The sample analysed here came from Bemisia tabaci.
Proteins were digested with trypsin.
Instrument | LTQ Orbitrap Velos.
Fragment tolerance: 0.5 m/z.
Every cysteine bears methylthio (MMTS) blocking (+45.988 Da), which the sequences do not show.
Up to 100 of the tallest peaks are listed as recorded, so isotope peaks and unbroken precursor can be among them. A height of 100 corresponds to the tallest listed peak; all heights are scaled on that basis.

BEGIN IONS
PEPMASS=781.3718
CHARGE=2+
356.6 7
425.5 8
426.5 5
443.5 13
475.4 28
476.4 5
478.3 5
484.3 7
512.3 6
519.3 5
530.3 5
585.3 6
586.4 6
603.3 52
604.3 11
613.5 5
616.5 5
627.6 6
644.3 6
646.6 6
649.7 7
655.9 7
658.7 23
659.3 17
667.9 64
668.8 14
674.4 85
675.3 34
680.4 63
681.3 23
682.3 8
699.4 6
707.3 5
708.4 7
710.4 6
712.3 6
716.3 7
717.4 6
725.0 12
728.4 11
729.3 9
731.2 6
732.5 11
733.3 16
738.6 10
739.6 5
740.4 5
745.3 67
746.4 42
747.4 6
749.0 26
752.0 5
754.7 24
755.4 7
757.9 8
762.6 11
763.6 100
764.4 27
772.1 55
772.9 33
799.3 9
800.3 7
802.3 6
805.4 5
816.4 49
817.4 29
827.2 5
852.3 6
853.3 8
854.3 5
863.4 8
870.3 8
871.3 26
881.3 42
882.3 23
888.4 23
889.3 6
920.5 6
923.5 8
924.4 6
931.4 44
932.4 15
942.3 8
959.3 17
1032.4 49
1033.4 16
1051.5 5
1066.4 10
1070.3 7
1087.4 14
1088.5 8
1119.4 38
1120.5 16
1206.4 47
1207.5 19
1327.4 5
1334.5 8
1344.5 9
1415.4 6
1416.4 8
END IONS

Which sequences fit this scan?
LNQSSTDAAAQEQAK
Chance of being right: 90%

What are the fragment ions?
475.4 y4, 603.3 y5, 674.4 y6, 745.3 y7, 816.4 y8, 931.4 y9, 1032.4 y10, 1119.4 y11, 1206.4 y12, 667.9 y13²⁺, 725.0 y14²⁺, 530.3 b5, 817.4 b8, 888.4 b9, 959.3 b10, 1087.4 b11, 1344.5 b13, 585.3 y5-H2O, 512.3 b5-H2O, 799.3 b8-H2O, 870.3 b9-H2O, 871.3 b9-NH3, 728.4 y7-NH3 or b7-H2O, 772.1 precursor-H2O²⁺, 476.4 y4 13C, 604.3 y5 13C, 675.3 y6 13C, 889.3 b9 13C, 932.4 y9 13C, 1033.4 y10 13C, 1088.5 b11 13C, 1120.5 y11 13C, 1207.5 y12 13C

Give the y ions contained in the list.
y4, y5, y6, y7, y8, y9, y10, y11, y12, y13 and y14.

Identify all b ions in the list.
b5, b8, b9, b10, b11 and b13.